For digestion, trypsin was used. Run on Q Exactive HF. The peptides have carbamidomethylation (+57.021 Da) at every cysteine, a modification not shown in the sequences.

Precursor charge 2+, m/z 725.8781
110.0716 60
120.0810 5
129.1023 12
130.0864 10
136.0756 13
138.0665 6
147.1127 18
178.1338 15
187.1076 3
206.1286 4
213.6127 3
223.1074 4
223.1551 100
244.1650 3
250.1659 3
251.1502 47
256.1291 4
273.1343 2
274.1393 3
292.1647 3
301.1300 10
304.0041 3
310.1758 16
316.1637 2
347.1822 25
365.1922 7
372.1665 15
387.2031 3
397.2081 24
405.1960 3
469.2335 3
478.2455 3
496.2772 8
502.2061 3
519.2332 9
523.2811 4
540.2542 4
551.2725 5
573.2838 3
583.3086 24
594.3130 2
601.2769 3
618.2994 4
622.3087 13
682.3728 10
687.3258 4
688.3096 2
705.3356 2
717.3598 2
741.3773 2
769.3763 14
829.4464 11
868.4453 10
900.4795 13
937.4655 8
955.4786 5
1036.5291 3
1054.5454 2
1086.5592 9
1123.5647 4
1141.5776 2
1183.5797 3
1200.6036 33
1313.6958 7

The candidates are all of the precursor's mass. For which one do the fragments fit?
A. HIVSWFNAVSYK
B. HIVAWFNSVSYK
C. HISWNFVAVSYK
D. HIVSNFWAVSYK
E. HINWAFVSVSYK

Answer: E
Match counts for b and y ions: 12 for A, 14 for B, 11 for C, 12 for D and 21 for E.

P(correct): 0.99
Labelled peaks:
- imm(H), 110.0716
- imm(F), 120.0810
- y1-H2O, 129.1023
- y1-NH3, 130.0864
- imm(Y), 136.0756
- y1, 147.1127
- int(VS), 187.1076
- a2, 223.1551
- b2, 251.1502
- int(SVS-H2O), 256.1291
- int(NW-CO), 273.1343
- int(SVS), 274.1393
- y2-H2O, 292.1647
- int(NW), 301.1300
- y2, 310.1758
- b3-H2O, 347.1822
- b3, 365.1922
- int(NWA), 372.1665
- y3, 397.2081
- b8-H2O++, 469.2335
- b8++, 478.2455
- y4, 496.2772
- int(NWAF), 519.2332
- a4, 523.2811
- b4, 551.2725
- y5, 583.3086
- a5, 594.3130
- b5, 622.3087
- y6, 682.3728
- p-NH3++, 717.3598
- a6, 741.3773
- b6, 769.3763
- y7, 829.4464
- b7, 868.4453
- y8, 900.4795
- b8-H2O, 937.4655
- b8, 955.4786
- b9-H2O, 1036.5291
- b9, 1054.5454
- y9, 1086.5592
- b10-H2O, 1123.5647
- b10, 1141.5776
- y10-NH3, 1183.5797
- y10, 1200.6036
- y11, 1313.6958